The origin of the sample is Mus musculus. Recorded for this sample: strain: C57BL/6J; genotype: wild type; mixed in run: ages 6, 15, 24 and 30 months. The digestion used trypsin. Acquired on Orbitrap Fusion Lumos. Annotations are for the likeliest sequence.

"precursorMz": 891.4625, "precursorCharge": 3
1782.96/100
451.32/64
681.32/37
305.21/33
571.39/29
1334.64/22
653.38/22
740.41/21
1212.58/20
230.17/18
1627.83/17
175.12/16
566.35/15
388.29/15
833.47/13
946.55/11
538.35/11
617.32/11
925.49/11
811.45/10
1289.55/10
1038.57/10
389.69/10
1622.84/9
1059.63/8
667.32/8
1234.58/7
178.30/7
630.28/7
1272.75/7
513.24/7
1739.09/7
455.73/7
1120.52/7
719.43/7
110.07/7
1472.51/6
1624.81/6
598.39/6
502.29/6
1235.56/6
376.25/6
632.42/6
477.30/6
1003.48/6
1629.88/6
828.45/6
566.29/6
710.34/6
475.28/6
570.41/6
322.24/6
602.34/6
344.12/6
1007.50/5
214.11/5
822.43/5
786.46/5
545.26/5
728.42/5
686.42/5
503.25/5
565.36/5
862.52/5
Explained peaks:
| m/z | ion |
|---|---|
| 451.32 | y(1) +K[+304.2071] |
| 566.35 | y(2) +D |
| 653.38 | y(3) +S |
| 740.41 | y(4) +S |
| 811.45 | y(5) +A |
| 925.49 | y(6) +N |
| 1038.57 | y(7) +L |
| 566.29 | b(2) +[+304.2071]-NM[+15.9949] |
| 681.32 | b(3) +D |
| 1120.52 | b(7) |
| 502.29 | b(2)-CH4SO |
| 617.32 | b(3)-CH4SO |
| 344.12 | internal NDN |
| 305.21 | whole tag |
Leading candidate: [+304.2071]-NM[+15.9949]DPLNDNVTSLLNASSDK[+304.2071] (confident, 99%)
Formula: C99[13C]14H188N26[15N]4O41S; Theoretical neutral mass: 2671.3620 Da; Mass error: +1.4 ppm; Bond coverage: 10 of 18; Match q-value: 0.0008; Measured neutral mass: 2671.366 Da